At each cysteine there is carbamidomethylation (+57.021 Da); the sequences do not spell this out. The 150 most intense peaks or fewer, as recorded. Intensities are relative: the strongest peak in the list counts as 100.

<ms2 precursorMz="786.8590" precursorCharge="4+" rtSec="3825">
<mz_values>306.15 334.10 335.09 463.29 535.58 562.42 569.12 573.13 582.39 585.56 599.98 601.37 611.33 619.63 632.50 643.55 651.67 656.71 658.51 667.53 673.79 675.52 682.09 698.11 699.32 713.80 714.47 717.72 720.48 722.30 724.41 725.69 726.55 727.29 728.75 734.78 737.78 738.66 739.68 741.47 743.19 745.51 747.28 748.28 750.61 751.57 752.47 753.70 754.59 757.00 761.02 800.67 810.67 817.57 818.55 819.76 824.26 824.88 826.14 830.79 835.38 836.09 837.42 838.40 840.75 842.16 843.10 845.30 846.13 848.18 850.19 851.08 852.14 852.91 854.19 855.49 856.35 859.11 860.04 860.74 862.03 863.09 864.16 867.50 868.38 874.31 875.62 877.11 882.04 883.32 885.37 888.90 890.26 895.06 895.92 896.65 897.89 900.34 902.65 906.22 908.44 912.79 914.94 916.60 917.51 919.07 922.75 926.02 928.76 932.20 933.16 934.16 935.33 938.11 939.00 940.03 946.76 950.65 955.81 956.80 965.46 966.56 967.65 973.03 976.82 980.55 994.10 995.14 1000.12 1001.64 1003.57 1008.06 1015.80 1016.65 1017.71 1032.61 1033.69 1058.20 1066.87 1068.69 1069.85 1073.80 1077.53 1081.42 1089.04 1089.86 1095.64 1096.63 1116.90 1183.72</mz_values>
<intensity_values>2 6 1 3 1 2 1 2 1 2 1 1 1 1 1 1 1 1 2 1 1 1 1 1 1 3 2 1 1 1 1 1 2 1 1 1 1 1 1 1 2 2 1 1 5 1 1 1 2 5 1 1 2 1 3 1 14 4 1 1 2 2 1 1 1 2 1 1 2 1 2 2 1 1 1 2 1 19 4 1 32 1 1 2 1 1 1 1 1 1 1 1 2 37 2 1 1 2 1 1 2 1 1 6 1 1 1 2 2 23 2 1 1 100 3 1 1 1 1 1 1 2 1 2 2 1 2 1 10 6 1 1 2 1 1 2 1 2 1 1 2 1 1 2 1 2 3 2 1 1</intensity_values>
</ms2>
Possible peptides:
#1 FWEVISDEHGIDPT(fo)GTYHGDSDLQLER	likely
#2 FWEVISDEHGIDPTGT(fo)YHGDSDLQLER	long shot
Measured neutral mass: 3143.407 Da
Marked peaks under the best match: 306.15 -> a2; 334.10 -> b2; 463.29 -> b3; 562.42 -> b4; 573.13 -> y15^3; 713.80 -> y19^3; 824.26 -> y22^3; 859.11 -> y15^2; 862.03 -> y23^3; 895.06 -> y24^3; 916.60 -> y16^2; 932.20 -> y25-H2O^3 or y25-NH3^3; 938.11 -> y25^3; 973.03 -> y17^2; 1000.12 -> y26^3; 1001.64 -> y18^2; 1032.61 -> y9; 1033.69 -> y9 M+1

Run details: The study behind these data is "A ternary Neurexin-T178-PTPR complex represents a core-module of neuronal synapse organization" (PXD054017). The study's record names Mus musculus and Rattus norvegicus. Brain or neuron membrane fractions solubilized in CL-91, affinity-purified, run briefly on SDS-PAGE, lanes cut in two sections, in-gel trypsin digest; nanoLC C18, acetic acid/acetonitrile gradient, Orbitrap Elite (CID top10) or Q Exactive HF-X (HCD top25), positive mode. The peptides result from digestion with trypsin. MS2 resolution: low (0.5 m/z tolerance).